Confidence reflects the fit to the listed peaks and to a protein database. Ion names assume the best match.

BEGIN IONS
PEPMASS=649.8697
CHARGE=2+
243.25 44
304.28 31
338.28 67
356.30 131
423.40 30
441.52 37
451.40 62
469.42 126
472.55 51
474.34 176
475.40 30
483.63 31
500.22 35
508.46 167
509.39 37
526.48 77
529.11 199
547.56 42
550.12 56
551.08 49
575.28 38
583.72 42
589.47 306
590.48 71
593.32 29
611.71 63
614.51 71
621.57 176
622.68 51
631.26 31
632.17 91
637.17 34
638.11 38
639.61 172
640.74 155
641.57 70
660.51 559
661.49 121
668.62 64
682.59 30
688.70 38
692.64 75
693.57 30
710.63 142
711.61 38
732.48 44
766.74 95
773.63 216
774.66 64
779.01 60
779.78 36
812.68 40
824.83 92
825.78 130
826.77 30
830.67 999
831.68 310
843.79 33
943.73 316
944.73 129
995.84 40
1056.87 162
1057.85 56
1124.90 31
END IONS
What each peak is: 243.25 -> b2+ | 304.28 -> y2+ | 356.30 -> b3+ | 441.52 -> a4+ | 451.40 -> b4-H2O+ | 469.42 -> b4+ | 472.55 -> y9++ | 474.34 -> y4+ | 475.40 -> y4+ 13C | 508.46 -> b5-H2O+ | 509.39 -> b5-H2O+ 13C | 526.48 -> b5+ | 529.11 -> y10++ | 589.47 -> y5+ | 590.48 -> y5+ 13C | 621.57 -> b6-H2O+ | 622.68 -> b6-H2O+ 13C | 639.61 -> b6+ | 660.51 -> y6+ | 661.49 -> y6+ 13C | 682.59 -> a7+ | 692.64 -> b7-H2O+ | 693.57 -> b7-H2O+ 13C | 710.63 -> b7+ | 711.61 -> b7+ 13C | 773.63 -> y7+ | 774.66 -> y7+ 13C | 812.68 -> y8-H2O+ | 825.78 -> b8+ | 826.77 -> b8+ 13C | 830.67 -> y8+ | 831.68 -> y8+ 13C | 943.73 -> y9+ | 944.73 -> y9+ 13C | 995.84 -> b10+ | 1056.87 -> y10+ | 1057.85 -> y10+ 13C | 1124.90 -> b11+
Proposed peptides:
- EILLGLADGLER - 0.99
Molecular formula: C57H99N15O19 | Backbone bonds with an ion: 9 of 11 | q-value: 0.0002 | Neutral mass: 1297.725 Da | Order taken from the database: E1-I2, G9-L10

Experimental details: Organism: Selaginella moellendorffii. Sample details: run type: fraction series; material: green tissue; extract: native protein extract, size exclusion chromatography; fraction: SEC fraction 23. Enzymatic digestion was performed using trypsin. Which instrument? Orbitrap Fusion Lumos. Low-resolution MS/MS; allow 0.5 m/z on fragment masses.